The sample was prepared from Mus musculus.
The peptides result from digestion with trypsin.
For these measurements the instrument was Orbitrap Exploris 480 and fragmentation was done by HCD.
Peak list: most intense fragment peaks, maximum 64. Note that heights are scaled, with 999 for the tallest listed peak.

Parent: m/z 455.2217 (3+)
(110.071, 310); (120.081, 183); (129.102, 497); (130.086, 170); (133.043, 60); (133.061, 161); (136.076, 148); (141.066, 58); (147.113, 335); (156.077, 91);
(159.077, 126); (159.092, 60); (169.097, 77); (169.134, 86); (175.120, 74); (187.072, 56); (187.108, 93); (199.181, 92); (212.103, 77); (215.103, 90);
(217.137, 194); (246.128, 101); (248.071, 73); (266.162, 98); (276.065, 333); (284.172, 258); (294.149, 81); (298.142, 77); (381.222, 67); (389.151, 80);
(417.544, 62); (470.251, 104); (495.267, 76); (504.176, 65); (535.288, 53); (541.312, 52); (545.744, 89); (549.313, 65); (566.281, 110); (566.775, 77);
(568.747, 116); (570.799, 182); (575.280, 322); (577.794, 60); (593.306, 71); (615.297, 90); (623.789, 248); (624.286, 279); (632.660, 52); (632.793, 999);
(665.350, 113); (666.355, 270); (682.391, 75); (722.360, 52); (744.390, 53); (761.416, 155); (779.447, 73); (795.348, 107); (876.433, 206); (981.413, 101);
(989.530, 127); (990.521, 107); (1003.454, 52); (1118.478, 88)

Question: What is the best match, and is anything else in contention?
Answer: {"VN[Deamidated]C[Carbamidomethyl]LDKYWHK": "99%"}

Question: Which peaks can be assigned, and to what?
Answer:
632.79  y9^2+
129.10  y1-18
147.11  y1
276.07  int N[Deamidated]C[Carbamidomethyl]
575.28  y8^2+
110.07  Imm-H
624.29  y9-17^2+
284.17  y2
623.79  y9-18^2+
876.43  y6
130.09  y1-17
761.42  y5
136.08  Imm-Y
989.53  y7
470.25  y3
266.16  y2-18
187.11  a2
215.10  b2
389.15  int N[Deamidated]C[Carbamidomethyl]L
495.27  y7^2+
248.07  int N[Deamidated]C[Carbamidomethyl]-28
504.18  int N[Deamidated]C[Carbamidomethyl]LD
133.04  Imm-C(cam)
159.09  Imm-W
744.39  y5-17

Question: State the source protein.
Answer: LIM zinc-binding domain-containing Nebulette (Nebl, Q9DC07), residues 18 to 27 (shared; other genes: 1).

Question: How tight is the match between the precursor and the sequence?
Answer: theoretical_mz=455.2203; error=+3.1 ppm.